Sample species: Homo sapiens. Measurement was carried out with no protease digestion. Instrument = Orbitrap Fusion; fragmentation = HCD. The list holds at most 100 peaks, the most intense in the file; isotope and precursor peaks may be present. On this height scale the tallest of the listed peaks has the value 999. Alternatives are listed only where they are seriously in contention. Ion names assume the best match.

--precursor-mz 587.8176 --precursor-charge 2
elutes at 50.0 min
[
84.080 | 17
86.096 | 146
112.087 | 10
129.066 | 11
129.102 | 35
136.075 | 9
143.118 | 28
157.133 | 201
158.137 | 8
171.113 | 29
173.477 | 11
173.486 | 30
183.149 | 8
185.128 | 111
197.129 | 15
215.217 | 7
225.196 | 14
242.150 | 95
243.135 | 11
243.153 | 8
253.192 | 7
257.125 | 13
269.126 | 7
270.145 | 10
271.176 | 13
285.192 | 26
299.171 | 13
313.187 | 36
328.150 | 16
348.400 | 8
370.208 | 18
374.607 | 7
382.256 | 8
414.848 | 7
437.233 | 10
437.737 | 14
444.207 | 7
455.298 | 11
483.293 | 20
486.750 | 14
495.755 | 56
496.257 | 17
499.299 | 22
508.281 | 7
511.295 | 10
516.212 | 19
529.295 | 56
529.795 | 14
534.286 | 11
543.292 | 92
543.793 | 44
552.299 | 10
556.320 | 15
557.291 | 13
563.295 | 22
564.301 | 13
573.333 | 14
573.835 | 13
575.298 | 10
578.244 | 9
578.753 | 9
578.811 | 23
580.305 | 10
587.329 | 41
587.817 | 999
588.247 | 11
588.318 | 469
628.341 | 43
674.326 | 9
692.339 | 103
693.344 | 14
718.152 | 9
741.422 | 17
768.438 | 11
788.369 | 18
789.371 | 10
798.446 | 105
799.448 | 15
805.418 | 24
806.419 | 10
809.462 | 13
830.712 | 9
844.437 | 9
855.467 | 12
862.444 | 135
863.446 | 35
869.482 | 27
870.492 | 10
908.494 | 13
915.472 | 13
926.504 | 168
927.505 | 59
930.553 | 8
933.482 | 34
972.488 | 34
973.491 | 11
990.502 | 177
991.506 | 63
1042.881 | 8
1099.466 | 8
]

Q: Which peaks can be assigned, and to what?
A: Imm-L/I 86.096, Imm-R-NH3 112.087, int(GA) 129.066, int(LG-CO) 143.118, a2 157.133, a2 M+1 158.137, int(LG) 171.113, b2 185.128, b3 242.150, int(IE) 243.135, b3 M+1 243.153, a4 285.192, int(LGAG) 299.171, b4 313.187, b5 370.208, a6 455.298, b6 483.293, b10^2 486.750, y10^2 495.755, y10^2 M+1 496.257, y5-CH4SO 499.299, b11-H2O^2 534.286, b11^2 543.292, b11^2 M+1 543.793, y11^2 552.299, y5 563.295, y5 M+1 564.301, p-H2O^2 578.811, p^2 587.817, p^2 M+1 588.318, y6-CH4SO 628.341, y6-H2O 674.326, y6 692.339, y6 M+1 693.344, y7-CH4SO 741.422, b8 768.438, y8-CH4SO 798.446, y8-CH4SO M+1 799.448, y7 805.418, y7 M+1 806.419, y8-H2O 844.437, y8 862.444, y8 M+1 863.446, y9-CH4SO 869.482, y9-CH4SO M+1 870.492, b10-CH4SO 908.494, b9 915.472, y10-CH4SO 926.504, y10-CH4SO M+1 927.505, y9 933.482, b10 972.488, b10 M+1 973.491, y10 990.502, y10 M+1 991.506

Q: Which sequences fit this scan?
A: ALGAGIERM(ox)GLA (firm, 99%)